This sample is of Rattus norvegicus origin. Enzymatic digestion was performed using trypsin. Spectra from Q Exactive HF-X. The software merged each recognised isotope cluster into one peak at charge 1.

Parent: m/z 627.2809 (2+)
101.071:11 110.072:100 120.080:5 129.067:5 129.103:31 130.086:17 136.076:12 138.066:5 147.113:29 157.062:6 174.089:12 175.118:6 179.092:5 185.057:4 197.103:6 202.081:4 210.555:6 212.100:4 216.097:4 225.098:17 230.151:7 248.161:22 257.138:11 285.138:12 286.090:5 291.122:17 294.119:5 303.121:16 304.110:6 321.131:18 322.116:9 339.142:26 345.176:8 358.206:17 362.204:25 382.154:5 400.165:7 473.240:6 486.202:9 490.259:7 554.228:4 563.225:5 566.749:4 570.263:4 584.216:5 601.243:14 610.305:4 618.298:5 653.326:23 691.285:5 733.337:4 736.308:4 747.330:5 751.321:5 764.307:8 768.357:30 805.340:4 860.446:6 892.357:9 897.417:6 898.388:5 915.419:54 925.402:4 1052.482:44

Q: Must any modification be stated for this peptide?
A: The answer is no.

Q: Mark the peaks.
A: 147.11 -> y(1) +K, 248.16 -> y(2) +T, 362.20 -> y(3) +N, 490.26 -> y(4) +Q, 653.33 -> y(5) +Y, 768.36 -> y(6) +D, 915.42 -> y(7) +F, 1052.48 -> y(8) +H, 570.26 -> y(9) 2+ +S, 202.08 -> b(2) +NS, 339.14 -> b(3) +H, 486.20 -> b(4) +F, 601.24 -> b(5) +D, 764.31 -> b(6) +Y, 892.36 -> b(7) +Q, 554.23 -> b(9) 2+ +NT, 129.10 -> y(1)-H2O, 130.09 -> y(1)-NH3, 230.15 -> y(2)-H2O, 345.18 -> y(3)-NH3, 473.24 -> y(4)-NH3, 751.32 -> y(6)-NH3, 897.42 -> y(7)-H2O, 898.39 -> y(7)-NH3, 185.06 -> b(2)-NH3, 321.13 -> b(3)-H2O, 322.12 -> b(3)-NH3, 584.22 -> b(5)-NH3, 174.09 -> a(2), 736.31 -> a(6), 197.10 -> int(SH-CO), 216.10 -> int(NT), 225.10 -> int(SH), 400.17 -> int(HFD), 563.23 -> int(HFDY), 101.07 -> Imm-Q, 110.07 -> Imm-H, 120.08 -> Imm-F, 136.08 -> Imm-Y

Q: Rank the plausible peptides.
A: NSHFDYQNTK
Match probability: 99%

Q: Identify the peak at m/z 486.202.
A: m/z: 486.202 | Ion: b(4) | Description: the first 4 residues (NSHF), charge 1+